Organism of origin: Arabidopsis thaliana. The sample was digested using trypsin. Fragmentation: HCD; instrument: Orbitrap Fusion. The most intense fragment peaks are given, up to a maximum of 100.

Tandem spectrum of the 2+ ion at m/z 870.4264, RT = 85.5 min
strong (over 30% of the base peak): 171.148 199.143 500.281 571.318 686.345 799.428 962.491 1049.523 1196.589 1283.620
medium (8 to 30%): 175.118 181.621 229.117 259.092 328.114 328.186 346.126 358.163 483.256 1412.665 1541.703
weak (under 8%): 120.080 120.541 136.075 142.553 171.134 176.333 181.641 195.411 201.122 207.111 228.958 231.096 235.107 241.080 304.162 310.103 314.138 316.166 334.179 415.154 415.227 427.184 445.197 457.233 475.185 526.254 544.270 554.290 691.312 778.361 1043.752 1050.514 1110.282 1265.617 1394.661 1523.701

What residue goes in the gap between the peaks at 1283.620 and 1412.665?
Spacing 129.045 -> glutamate (E), residue mass 129.043.

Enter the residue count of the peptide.
15 residues long.

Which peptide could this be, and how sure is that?
  VVEESFSYLDAPVER | very strong, 99%

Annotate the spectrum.
immonium F = 120.080 | immonium Y = 136.075 | a2 = 171.148 | y1 = 175.118 | b2 = 199.143 | int(VE-CO) = 201.122 | int(SF-CO) = 207.111 | int(VE) = 229.117 | int(EE-CO) = 231.096 | int(SF) = 235.107 | int(EE-H2O) = 241.080 | int(EE) = 259.092 | y2 = 304.162 | int(EES-H2O) = 328.114 | b3 = 328.186 | int(EES) = 346.126 | int(VEE) = 358.163 | b4 = 457.233 | y4-NH3 = 483.256 | y4 = 500.281 | b5-H2O = 526.254 | y5-NH3 = 554.290 | y5 = 571.318 | y6 = 686.345 | b7 = 778.361 | y7 = 799.428 | y8 = 962.491 | y9 = 1049.523 | y10 = 1196.589 | y11-H2O = 1265.617 | y11 = 1283.620 | y12-H2O = 1394.661 | y12 = 1412.665 | y13-H2O = 1523.701 | y13 = 1541.703

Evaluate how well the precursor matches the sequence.
Against the calculated m/z of 870.4280, the error is -1.8 ppm.

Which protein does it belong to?
Pyruvate dehydrogenase E1 component subunit beta-1, mitochondrial (PDH2, Q38799), residues 312 to 326 (not unique: other genes encoding it, 1).

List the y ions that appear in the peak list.
y1, y2, y4, y5, y6, y7, y8, y9, y10, y11, y12 and y13.